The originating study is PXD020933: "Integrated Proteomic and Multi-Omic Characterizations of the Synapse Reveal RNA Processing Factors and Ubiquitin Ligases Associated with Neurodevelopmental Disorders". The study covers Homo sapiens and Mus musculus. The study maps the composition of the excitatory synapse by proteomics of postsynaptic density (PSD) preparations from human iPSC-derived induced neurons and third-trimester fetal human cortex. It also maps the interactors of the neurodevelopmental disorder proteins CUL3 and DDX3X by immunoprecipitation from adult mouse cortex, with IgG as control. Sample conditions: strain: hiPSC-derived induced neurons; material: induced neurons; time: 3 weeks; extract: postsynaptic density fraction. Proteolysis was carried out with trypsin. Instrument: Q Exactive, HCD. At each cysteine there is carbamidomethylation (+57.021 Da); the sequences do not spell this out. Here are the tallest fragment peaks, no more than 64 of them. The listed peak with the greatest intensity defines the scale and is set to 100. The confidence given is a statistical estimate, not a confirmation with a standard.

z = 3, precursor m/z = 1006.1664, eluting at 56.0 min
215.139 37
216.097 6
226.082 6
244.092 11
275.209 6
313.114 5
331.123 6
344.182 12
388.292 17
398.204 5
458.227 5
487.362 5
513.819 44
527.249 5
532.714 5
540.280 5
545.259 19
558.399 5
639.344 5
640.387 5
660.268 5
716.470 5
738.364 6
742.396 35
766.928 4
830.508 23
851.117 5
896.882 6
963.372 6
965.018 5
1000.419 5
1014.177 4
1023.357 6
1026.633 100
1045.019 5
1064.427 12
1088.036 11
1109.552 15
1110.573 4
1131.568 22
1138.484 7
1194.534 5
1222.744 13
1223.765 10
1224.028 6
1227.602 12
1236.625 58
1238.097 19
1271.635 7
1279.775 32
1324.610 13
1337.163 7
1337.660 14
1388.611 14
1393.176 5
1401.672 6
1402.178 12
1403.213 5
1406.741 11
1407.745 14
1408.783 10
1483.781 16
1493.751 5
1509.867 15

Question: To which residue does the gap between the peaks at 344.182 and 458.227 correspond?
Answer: A gap of 114.045 fits asparagine (N), residue mass 114.043.

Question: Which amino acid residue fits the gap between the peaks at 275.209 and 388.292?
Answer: With a residue mass of 113.084, leucine or isoleucine (L/I) matches the gap of 113.083.

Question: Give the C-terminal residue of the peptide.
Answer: The residue is lysine (K).

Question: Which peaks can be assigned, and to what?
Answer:
- y2, 275.21
- y3, 388.29
- y4, 487.36
- y5, 558.40
- y7, 716.47
- y8, 830.51
- y10, 1026.63
- y10^2+, 513.82
- y12, 1222.74
- y13, 1279.78
- y13^2+, 640.39
- y15, 1509.87
- y21^2+, 1088.04
- y22^2+, 1131.57
- y24^2+, 1236.63
- y26^2+, 1337.16
- y27^2+, 1401.67
- b2, 215.14
- b3, 344.18
- b4, 458.23
- b5, 545.26
- y24-H2O^2+, 1227.60
- y25-NH3^2+, 1271.64
- y27-NH3^2+, 1393.18
- b5-H2O, 527.25
- b7-NH3, 738.36
- internal EN-CO, 216.10
- internal EN-H2O, 226.08
- internal EN, 244.09
- internal ENS-H2O, 313.11
- internal ENS, 331.12
- internal PVNS, 398.20
- internal PVNSAA, 540.28
- internal PISSCD, 660.27
- y26^2+ isotope, 1337.66
- y27^2+ isotope, 1402.18

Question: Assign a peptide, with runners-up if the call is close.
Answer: TLENSPISSCDTSDTEGPVPVNSAAVLKK - 99%

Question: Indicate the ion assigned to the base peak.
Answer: For m/z 1026.633, the assignment is y10: the last 10 residues (PVNSAAVLKK), charge 1+.

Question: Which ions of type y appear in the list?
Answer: y2, y3, y4, y5, y7, y8, y10, y12, y13, y15, y21, y22, y24, y26 and y27.

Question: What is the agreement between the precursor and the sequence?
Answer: Computed m/z 1006.1642, giving +2.2 ppm error.

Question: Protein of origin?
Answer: Actin filament-associated protein 1 (AFAP1, Q8N556, Homo sapiens), residues 675 to 703.